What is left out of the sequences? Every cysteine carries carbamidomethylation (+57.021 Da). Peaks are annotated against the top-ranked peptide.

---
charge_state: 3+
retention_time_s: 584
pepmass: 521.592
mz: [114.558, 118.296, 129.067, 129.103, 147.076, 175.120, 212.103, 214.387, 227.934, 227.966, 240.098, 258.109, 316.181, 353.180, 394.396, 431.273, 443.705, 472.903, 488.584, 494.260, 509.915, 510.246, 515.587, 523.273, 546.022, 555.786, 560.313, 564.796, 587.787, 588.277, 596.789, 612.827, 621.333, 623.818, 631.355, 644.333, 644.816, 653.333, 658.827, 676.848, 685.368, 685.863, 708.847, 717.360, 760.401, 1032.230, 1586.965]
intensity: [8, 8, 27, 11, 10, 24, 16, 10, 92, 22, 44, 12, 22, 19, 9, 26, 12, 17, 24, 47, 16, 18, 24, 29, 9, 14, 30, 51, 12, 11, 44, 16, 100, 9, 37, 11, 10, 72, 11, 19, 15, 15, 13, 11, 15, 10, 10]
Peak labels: 175.120: y1 +R, 431.273: y3 +QK, 560.313: y4 +E, 631.355: y5 +A, 316.181: y5^2, 760.401: y6 +E, 523.273: y8^2 +RE, 596.789: y9^2 +M(ox), 653.333: y10^2 +L, 717.360: y11^2 +Q, 258.109: b2 +EQ, 564.796: y9-CH4SO^2, 587.787: y9-H2O^2, 588.277: y9-NH3^2, 621.333: y10-CH4SO^2, 644.333: y10-H2O^2, 644.816: y10-NH3^2, 685.368: y11-CH4SO^2, 708.847: y11-NH3^2, 240.098: b2-H2O, 353.180: b3-H2O, 515.587: p-H2O^3, 685.863: y11-CH4SO^2 isotope
Peptide: EQLM(ox)REEAEQKR
Estimated confidence: confident, 99%
PTMs: oxidation on M4; Formula: C62H107N21O24S; Calculated mass: 1561.7519 Da; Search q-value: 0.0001; Measured neutral mass: 1561.754 Da; Stretches of unproven order: R5-E6, Q10-K11

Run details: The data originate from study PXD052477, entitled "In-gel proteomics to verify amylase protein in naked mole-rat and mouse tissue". Species in the dataset: Mus musculus and Heterocephalus glaber. Experimental condition: extract: in-gel tryptic digest. The proteins underwent trypsin digestion. The peptide ions were fragmented by HCD; the mass spectrometer was Orbitrap Exploris 480.